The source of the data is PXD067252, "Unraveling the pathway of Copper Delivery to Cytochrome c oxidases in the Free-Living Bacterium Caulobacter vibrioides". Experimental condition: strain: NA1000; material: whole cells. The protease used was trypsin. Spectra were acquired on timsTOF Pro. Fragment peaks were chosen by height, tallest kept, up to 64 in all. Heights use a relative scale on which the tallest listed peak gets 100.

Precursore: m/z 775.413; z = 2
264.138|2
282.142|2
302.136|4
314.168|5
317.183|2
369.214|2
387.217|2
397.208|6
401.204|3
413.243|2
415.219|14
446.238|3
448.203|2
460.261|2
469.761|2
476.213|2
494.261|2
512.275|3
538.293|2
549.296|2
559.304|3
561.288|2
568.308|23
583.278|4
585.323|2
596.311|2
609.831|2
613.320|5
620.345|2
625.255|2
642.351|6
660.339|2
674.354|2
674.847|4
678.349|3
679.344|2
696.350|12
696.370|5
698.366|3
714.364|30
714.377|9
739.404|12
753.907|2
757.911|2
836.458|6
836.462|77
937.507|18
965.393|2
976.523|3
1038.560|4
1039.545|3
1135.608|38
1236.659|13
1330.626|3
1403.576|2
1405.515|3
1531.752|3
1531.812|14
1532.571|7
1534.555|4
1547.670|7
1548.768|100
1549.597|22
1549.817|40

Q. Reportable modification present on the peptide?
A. No, none.

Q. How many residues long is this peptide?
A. 15 residues in total.

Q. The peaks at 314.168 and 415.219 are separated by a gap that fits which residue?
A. A residue mass of 101.048, that of threonine (T), matches the observed gap of 101.051.

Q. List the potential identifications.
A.
1) LAETPTTPPPVAAER, very strong

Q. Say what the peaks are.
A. 302.136 is internal-AET, 314.168 is b3, 397.208 is b4-H2O, 401.204 is internal-TPTT, 415.219 is b4, 446.238 is y4, 460.261 is y9-H2O^2+, 494.261 is b5-H2O, 512.275 is b5, 559.304 is y11-H2O^2+, 568.308 is y11^2+, 585.323 is a6, 609.831 is y12-H2O^2+, 613.320 is b6, 642.351 is y6, 674.354 is y13-H2O^2+, 674.847 is y13-NH3^2+, 696.350 is b7-H2O, 714.364 is b7, 739.404 is y7, 836.462 is y8, 937.507 is y9, 1038.560 is y10, 1135.608 is y11, 1236.659 is y12, 1549.817 is prec